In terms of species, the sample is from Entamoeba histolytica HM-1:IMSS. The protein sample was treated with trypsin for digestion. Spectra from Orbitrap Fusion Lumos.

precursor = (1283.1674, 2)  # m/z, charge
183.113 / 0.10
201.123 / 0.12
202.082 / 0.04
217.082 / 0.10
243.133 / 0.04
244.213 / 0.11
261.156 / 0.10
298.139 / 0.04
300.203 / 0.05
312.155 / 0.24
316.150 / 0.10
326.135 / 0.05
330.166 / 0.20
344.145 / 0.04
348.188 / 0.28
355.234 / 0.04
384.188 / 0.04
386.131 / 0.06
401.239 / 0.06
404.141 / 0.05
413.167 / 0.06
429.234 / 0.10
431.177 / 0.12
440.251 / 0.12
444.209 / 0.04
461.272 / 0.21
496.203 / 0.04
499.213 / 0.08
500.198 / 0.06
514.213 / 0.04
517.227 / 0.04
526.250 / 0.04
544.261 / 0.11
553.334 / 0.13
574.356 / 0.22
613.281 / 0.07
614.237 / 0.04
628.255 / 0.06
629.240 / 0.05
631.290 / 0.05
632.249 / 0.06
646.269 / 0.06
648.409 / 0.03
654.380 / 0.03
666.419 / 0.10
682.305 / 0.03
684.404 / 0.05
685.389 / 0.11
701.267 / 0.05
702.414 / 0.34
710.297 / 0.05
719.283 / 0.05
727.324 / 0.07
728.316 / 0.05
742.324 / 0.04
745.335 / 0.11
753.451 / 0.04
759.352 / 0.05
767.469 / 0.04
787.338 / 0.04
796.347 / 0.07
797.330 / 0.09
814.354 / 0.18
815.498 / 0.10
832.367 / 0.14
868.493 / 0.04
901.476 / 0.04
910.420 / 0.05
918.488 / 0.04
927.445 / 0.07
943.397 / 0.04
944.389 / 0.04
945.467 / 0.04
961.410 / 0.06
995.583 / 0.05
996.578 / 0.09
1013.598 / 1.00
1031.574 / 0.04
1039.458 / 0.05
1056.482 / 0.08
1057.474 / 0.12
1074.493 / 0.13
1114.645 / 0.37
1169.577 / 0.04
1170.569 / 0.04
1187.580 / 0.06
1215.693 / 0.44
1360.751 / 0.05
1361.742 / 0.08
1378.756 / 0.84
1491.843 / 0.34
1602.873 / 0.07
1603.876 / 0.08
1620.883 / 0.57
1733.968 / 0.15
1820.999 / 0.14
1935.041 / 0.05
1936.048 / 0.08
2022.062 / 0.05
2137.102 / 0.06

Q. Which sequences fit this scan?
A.
* ISEVDSNSIEIYTTPTIQLLSNK - firm

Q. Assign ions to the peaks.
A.
183.113 → b2-H2O
201.123 → b2
202.082 → int(SN)
217.082 → int(SE)
243.133 → int(IE)
261.156 → y2
298.139 → int(SEV-H2O)
312.155 → b3-H2O
316.150 → int(SEV)
326.135 → int(EVD-H2O)
330.166 → b3
344.145 → int(EVD)
348.188 → y3
355.234 → int(IQL)
401.239 → a4
404.141 → int(DSNS)
429.234 → b4
431.177 → int(SEVD)
440.251 → int(PTIQ)
444.209 → int(NSIE)
461.272 → y4
526.250 → b5-H2O
544.261 → b5
553.334 → int(PTIQL)
574.356 → y5
613.281 → b6-H2O
631.290 → b6
666.419 → int(PTIQLL)
684.404 → y6-H2O
685.389 → y6-NH3
702.414 → y6
727.324 → b7-H2O
728.316 → b7-NH3
745.335 → b7
814.354 → b8-H2O
815.498 → y7
832.367 → b8
927.445 → b9-H2O
995.583 → y9-H2O
996.578 → y9-NH3
1013.598 → y9
1056.482 → b10-H2O
1057.474 → b10-NH3
1074.493 → b10
1114.645 → y10
1169.577 → b11-H2O
1187.580 → b11
1215.693 → y11
1360.751 → y12-H2O
1361.742 → y12-NH3
1378.756 → y12
1491.843 → y13
1602.873 → y14-H2O
1603.876 → y14-H2O M+1
1620.883 → y14
1733.968 → y15
1820.999 → y16
1935.041 → y17
1936.048 → y17 M+1
2022.062 → y18
2137.102 → y19

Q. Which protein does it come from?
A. Translation initiation factor beta propellor-like domain-containing protein (EHI_189410, C4M4M5), residues 295 to 317.